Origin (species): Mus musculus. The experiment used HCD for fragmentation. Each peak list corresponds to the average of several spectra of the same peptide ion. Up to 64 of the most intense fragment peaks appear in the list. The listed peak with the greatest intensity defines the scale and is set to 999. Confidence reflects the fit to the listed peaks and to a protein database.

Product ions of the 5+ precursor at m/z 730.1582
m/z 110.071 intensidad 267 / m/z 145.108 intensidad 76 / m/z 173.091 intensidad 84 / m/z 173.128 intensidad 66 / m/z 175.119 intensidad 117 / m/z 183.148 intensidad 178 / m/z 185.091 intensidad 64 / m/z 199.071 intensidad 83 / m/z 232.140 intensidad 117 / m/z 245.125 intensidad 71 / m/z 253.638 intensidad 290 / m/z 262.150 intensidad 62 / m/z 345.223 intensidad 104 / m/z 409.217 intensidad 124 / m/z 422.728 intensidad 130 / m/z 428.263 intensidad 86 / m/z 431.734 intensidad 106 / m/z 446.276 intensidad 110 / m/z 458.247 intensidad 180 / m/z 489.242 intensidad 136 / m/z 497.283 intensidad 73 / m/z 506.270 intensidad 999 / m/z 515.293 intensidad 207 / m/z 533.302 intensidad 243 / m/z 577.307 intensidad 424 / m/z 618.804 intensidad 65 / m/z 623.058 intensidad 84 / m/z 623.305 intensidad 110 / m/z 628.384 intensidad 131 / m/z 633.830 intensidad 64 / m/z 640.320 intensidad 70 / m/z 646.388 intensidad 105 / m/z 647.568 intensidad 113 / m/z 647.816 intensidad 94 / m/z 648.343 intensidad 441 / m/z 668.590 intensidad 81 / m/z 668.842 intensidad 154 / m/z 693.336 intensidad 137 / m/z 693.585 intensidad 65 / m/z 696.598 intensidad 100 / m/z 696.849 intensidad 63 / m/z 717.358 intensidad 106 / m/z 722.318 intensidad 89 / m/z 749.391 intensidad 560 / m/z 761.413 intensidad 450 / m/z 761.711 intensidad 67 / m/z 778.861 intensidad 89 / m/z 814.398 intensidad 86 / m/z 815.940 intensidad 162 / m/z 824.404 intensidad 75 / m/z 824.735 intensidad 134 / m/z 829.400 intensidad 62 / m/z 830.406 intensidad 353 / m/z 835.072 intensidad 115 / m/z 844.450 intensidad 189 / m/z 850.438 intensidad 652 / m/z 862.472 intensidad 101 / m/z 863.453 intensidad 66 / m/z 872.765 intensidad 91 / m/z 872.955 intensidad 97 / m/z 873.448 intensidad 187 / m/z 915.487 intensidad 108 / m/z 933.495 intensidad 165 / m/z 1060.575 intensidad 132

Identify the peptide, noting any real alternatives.
[iTRAQ4plex]-SLTSLDTALAELRDNHSQADHS[Phospho]PLTTAAPFSR
Reliability: 0.90
Not ruled out: [iTRAQ4plex]-SLTSLDTALAELRDNHS[Phospho]QADHSPLTTAAPFSR (confidence 0.05)

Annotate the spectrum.
110.071 = Imm-H, 145.108 = cleaved tag, 173.091 = internal-TA, 175.119 = y1, 232.140 = b1, 245.125 = y2-NH3, 253.638 = y4^2, 262.150 = y2, 345.223 = b2, 409.217 = y3, 428.263 = b3-H2O, 446.276 = b3, 489.242 = y4-NH3, 506.270 = y4, 515.293 = b4-H2O, 533.302 = b4, 577.307 = y5, 633.830 = y12-H3PO4^2, 646.388 = b5, 648.343 = y6, 749.391 = y7, 761.413 = b6, 761.711 = b20^3, 815.940 = b14^2, 844.450 = b7-H2O, 850.438 = y8, 872.955 = b15^2, 873.448 = b15^2 isotope, 915.487 = b8-H2O, 933.495 = b8, 1060.575 = y10

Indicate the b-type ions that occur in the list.
b1, b2, b3, b4, b5, b6, b8, b14, b15 and b20.

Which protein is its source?
SH3 domain-binding protein 1 (Sh3bp1, P55194), residues 241 to 272.

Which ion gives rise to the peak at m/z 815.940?
m/z 815.940 is identified as b14^2, representing the first 14 residues (SLTSLDTALAELRD), charge 2+.